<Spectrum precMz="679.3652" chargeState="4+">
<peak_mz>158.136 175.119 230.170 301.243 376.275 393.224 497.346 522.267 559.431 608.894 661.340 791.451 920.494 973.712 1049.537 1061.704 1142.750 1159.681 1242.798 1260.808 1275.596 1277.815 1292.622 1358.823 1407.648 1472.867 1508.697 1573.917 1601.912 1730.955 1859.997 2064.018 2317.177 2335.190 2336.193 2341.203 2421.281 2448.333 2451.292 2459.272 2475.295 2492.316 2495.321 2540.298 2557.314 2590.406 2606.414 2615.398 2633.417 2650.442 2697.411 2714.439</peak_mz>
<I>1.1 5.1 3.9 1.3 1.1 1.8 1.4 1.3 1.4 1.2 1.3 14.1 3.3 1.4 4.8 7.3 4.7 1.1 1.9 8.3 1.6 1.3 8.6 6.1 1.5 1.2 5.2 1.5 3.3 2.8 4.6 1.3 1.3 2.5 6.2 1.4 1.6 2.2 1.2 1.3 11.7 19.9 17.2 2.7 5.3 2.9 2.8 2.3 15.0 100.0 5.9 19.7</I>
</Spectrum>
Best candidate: (+229.16)-K(+229.16)M(+15.99)K(+229.16)DTDNEEEIREAFR
Reliability: confident, 99%
Chemical formula: C107[13C]12H195N28[15N]3O38S; Calculated mass: 2713.4314 Da; Error: +0.1 ppm; Intensity explained: 30%; Bonds covered: 9 of 15; Precursor neutral mass: 2713.432 Da; Residues the ladder does not order: K1-D4, N7-E8, I11-R12, A14-F15
Assignments: [(2714.44, "p"), (791.45, "y6"), (1292.62, "y10"), (1358.82, "b6-CH4SO"), (1508.70, "y12"), (175.12, "y1"), (1049.54, "y8"), (1142.75, "b4-CH4SO"), (1860.00, "b10-CH4SO"), (230.17, "intact tag"), (920.49, "y7"), (1601.91, "b8-CH4SO"), (1730.96, "b9-CH4SO"), (393.22, "y3"), (1275.60, "y10-NH3"), (1407.65, "y11"), (559.43, "a1"), (522.27, "y4"), (2064.02, "y15-CH4SO"), (661.34, "y5-NH3"), (1472.87, "b7-CH4SO")]

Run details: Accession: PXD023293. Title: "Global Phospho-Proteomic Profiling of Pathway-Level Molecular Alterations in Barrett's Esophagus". Source organism: Homo sapiens. Conditions of this sample: material: esophageal biopsy; multiplexed: Barrett's esophagus, paired adjacent normal and non-Barrett's control biopsies. Proteins were proteolysed with trypsin. The mass spectrometer used for acquisition was Q Exactive HF-X. Peaks come from MaxQuant's processed lists, in which most multiply charged fragments are given as 1+.